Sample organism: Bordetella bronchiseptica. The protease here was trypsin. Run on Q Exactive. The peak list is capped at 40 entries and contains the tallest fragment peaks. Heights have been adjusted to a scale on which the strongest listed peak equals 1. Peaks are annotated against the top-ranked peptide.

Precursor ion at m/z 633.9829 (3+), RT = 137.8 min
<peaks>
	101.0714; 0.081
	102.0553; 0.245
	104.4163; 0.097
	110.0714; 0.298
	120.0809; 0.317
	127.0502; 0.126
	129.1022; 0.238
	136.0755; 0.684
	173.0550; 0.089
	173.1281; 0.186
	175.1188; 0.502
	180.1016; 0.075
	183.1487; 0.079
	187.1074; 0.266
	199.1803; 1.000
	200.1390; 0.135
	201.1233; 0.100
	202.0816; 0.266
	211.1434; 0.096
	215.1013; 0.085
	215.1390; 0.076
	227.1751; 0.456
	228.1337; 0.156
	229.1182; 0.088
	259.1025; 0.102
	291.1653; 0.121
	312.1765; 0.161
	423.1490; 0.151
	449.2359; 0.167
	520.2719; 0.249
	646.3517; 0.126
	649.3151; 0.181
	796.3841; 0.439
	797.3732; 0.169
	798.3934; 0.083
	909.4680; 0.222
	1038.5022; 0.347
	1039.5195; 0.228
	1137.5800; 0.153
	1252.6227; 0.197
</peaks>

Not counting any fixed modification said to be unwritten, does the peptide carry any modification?
No reportable modification.

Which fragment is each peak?
  102.0553 Imm-E
  110.0714 Imm-H
  120.0809 Imm-F
  136.0755 Imm-Y
  175.1188 y_1
  187.1074 internal DV-28
  199.1803 a_2
  200.1390 internal LN-28
  201.1233 internal VE-28
  202.0816 internal NS
  215.1013 internal DV
  227.1751 b_2
  228.1337 internal LN
  229.1182 internal VE
  259.1025 internal NSG
  312.1765 y_2
  423.1490 internal SGYD
  449.2359 y_3
  520.2719 y_4
  649.3151 y_5
  796.3841 y_6
  909.4680 y_7
  1038.5022 y_8
  1137.5800 y_9

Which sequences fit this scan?
* ILNSGYDVEIFEAHHR - 0.99

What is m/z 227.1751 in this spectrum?
The signal at m/z 227.1751 is annotated b_2: the first 2 residues (IL), charge 1+.

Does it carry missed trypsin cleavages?
No, none.

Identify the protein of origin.
4-hydroxy-tetrahydrodipicolinate reductase (dapB, Q7WGH5), residues 145 to 160.